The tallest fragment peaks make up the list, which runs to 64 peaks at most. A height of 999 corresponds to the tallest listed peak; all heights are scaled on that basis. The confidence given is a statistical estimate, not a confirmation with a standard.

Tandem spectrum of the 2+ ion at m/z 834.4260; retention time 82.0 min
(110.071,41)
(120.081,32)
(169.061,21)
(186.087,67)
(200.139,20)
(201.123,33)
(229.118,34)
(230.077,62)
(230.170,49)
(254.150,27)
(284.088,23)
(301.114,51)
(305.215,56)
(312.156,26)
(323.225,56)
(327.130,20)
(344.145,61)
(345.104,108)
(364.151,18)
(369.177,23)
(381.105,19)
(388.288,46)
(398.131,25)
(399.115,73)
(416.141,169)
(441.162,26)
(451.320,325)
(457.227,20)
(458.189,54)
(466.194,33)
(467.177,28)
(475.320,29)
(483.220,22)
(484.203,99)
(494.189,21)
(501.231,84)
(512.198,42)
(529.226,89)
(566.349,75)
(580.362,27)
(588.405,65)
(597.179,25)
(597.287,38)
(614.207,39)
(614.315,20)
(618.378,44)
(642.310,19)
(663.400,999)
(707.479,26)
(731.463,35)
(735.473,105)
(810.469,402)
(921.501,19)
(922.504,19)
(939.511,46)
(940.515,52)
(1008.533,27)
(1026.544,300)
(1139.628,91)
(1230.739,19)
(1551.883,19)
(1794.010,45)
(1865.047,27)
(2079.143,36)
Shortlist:
#1 ANDDLLSEFPDK[TMTpro] 99%
Molecular formula: C67[13C]7H115N15[15N]2O26 | Theoretical neutral mass: 1666.8375 Da | Error: -0.0 ppm | Matched intensity: 76% | Backbone bonds with an ion: 10 of 11 | Protein match: Disks large homolog 4 (Dlg4, P31016) | Position in protein: 547-558 | Protein's organism: Rattus norvegicus | Observed mass: 1666.837 Da | Order not fixed by the main ion series: A1-N2
Fragment assignments: 120.081 (Imm-F), 169.061 (b2-17), 186.087 (b2), 201.123 (internal LS), 229.118 (internal DL), 230.077 (internal ND), 284.088 (b3-17), 301.114 (b3), 305.215 (tag ion), 344.145 (internal DDL), 345.104 (internal NDD), 364.151 (internal SEF), 398.131 (b4-18), 399.115 (b4-17), 416.141 (b4), 451.320 (y1), 457.227 (internal DDLL), 458.189 (internal NDDL), 501.231 (a5), 512.198 (b5-17), 529.226 (b5), 566.349 (y2), 614.315 (a6), 642.310 (b6), 663.400 (y3), 810.469 (y4), 921.501 (y5-18), 922.504 (y5-18 13C), 939.511 (y5), 940.515 (y5 13C), 1008.533 (y6-18), 1026.544 (y6), 1139.628 (y7)

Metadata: The sample was sourced from Rattus norvegicus. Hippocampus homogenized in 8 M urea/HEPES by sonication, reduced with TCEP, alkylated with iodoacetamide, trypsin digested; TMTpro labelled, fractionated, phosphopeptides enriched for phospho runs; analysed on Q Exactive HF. Recorded for this sample: material: hippocampus; time: young adult (8 weeks old at start); tmt mix: ethanol gavage and water gavage rats; fraction: 9. Cleaved with trypsin. The mass spectrometer was Q Exactive HF.